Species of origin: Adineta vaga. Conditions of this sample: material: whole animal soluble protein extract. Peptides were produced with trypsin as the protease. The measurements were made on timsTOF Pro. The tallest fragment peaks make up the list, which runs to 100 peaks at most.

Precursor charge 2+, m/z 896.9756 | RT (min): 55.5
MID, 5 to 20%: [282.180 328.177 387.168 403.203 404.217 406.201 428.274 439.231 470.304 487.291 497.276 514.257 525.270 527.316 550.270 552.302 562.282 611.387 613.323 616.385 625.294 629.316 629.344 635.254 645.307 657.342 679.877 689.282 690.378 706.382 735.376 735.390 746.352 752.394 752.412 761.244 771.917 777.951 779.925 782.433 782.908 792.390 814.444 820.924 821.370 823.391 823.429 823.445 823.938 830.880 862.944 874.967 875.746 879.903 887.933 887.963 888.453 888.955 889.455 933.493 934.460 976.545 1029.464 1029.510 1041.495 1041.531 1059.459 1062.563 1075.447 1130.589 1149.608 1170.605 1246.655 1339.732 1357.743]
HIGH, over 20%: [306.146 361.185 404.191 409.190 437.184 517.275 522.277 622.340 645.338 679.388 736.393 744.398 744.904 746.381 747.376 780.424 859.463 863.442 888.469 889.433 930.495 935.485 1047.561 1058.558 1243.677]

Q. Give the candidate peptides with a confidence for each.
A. FSAMIK(cam)QAITQLNDR
Probability correct: 0.90

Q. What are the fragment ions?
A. 306.15 -> b3, 387.17 -> y3-NH3, 403.20 -> SAMI internal, 404.19 -> y3, 409.19 -> a4, 437.18 -> b4, 517.28 -> y4, 522.28 -> a5, 550.27 -> b5, 622.34 -> y10^2+, 645.34 -> y5, 735.39 -> b6, 744.40 -> y12^2+, 744.90 -> y12^2+ iso1, 746.38 -> y6, 752.41 -> b13^2+, 779.93 -> y13^2+, 814.44 -> y14-H2O^2+, 823.45 -> y14^2+, 859.46 -> y7, 863.44 -> b7, 887.96 -> p-H2O^2+, 888.45 -> p-NH3^2+, 888.96 -> p-NH3^2+ iso1, 889.46 -> p-NH3^2+ iso2, 930.50 -> y8, 1041.53 -> y9-NH3, 1047.56 -> b9, 1058.56 -> y9, 1130.59 -> b10-H2O, 1243.68 -> y10, 1339.73 -> y11-NH3

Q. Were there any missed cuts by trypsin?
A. No site was missed.

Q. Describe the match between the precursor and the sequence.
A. Error in ppm: +3.6 (calculated m/z 896.9724).